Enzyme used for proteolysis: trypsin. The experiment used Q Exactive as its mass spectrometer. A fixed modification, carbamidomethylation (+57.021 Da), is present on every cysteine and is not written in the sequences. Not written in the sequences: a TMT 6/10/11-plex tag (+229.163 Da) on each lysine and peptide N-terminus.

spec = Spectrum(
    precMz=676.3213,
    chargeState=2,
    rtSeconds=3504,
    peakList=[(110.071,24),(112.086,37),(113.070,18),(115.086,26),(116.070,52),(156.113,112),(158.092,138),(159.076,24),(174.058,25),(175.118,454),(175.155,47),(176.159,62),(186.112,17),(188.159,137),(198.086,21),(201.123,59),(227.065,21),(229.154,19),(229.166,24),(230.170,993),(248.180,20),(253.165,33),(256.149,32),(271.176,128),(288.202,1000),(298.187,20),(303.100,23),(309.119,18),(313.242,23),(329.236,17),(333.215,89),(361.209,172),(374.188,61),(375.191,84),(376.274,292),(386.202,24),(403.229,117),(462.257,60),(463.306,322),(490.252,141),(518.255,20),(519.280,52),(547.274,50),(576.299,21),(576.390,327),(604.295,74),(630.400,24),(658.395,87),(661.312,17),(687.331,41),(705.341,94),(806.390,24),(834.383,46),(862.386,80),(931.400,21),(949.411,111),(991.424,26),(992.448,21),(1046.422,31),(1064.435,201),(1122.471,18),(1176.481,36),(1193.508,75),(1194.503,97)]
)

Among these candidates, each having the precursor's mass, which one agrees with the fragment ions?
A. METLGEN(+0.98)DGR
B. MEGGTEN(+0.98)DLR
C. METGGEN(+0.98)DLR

Answer: B, MEGGTEN(+0.98)DLR.

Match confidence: 99%
Fragment assignments:
175.118	y1
288.202	y2
403.229	y3
518.255	y4
862.386	y8
991.424	y9
361.209	b1
490.252	b2
547.274	b3
604.295	b4
705.341	b5
834.383	b6
949.411	b7
1064.435	b8
158.092	y1-NH3
271.176	y2-NH3
386.202	y3-NH3
687.331	b5-H2O
931.400	b7-H2O
1046.422	b8-H2O
333.215	a1
462.257	a2
519.280	a3
576.299	a4
806.390	a6
159.076	int(GT)
112.086	Imm-R-NH3
230.170	tag ion